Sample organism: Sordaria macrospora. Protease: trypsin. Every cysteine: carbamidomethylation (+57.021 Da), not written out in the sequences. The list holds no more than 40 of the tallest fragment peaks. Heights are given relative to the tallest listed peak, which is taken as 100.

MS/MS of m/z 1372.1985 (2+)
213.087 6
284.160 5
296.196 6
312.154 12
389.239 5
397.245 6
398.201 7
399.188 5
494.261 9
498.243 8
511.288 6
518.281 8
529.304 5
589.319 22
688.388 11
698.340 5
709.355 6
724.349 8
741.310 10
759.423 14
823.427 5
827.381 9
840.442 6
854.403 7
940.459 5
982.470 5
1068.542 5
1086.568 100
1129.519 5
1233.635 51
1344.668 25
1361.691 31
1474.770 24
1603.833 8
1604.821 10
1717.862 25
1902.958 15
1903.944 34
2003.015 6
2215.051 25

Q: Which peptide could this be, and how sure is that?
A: LSITNPDVWNEIQFPTEAVAEELK [very strong]

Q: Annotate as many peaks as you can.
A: int. PD = 213.087, b3-H2O = 296.196, int. PDV = 312.154, y3 = 389.239, b4-H2O = 397.245, int. PTEA = 399.188, b5-H2O = 511.288, y4 = 518.281, y5 = 589.319, y6 = 688.388, b7-NH3 = 724.349, y7 = 759.423, b8-NH3 = 823.427, b8 = 840.442, y10 = 1086.568, y11 = 1233.635, y12-NH3 = 1344.668, y12 = 1361.691, y13 = 1474.770, y14 = 1603.833, y15 = 1717.862, y16 = 1903.944, y17 = 2003.015

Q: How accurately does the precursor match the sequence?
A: Calc. m/z 1372.1949, error +2.6 ppm.

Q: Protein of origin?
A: Eukaryotic translation initiation factor 2 subunit alpha (SMACR_00938, A0A8S8ZPQ3), residues 147 to 170.